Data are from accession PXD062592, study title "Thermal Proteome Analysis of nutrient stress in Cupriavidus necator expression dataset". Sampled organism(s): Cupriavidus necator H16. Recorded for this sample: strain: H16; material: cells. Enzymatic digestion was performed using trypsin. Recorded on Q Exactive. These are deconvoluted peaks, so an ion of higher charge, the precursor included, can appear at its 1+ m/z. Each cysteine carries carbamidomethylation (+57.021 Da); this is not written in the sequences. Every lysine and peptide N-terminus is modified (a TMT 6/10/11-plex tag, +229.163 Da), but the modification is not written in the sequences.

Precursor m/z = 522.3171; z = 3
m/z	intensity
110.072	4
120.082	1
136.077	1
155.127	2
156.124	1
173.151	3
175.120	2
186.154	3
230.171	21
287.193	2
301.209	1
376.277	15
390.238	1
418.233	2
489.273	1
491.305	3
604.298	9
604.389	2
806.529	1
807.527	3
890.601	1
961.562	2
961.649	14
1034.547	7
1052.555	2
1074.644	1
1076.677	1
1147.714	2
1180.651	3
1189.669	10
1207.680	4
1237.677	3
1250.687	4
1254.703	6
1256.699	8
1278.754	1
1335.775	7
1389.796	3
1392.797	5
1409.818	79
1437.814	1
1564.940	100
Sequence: GMADKLDK (confidence 99%)
Elemental formula: C60[13C]12H124N13[15N]3O19S
Calculated mass: 1563.9263 Da
Mass error: +2.0 ppm
Matched intensity: 54%
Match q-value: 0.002
Protein match: Hypothetical outer membrane protein (H16_A2046, Q0KA25)
Location: 76-83
Protein's organism: Cupriavidus necator
Neutral mass: 1563.929 Da
Identified fragments:
110.072	4	?
120.082	1	?
136.077	1	?
155.127	2	?
156.124	1	?
173.151	3	?
175.120	2	?
186.154	3	?
230.171	21	whole tag
287.193	2	b1
301.209	1	?
376.277	15	y1
390.238	1	a2
418.233	2	b2
489.273	1	b3
491.305	3	y2
604.298	9	b4
604.389	2	y3
806.529	1	?
807.527	3	?
890.601	1	?
961.562	2	b5
961.649	14	y4
1034.547	7	?
1052.555	2	?
1074.644	1	b6
1076.677	1	y5
1147.714	2	y6
1180.651	3	?
1189.669	10	b7
1207.680	4	?
1237.677	3	?
1250.687	4	?
1254.703	6	?
1256.699	8	?
1278.754	1	y7
1335.775	7	?
1389.796	3	?
1392.797	5	?
1409.818	79	?
1437.814	1	?
1564.940	100	prec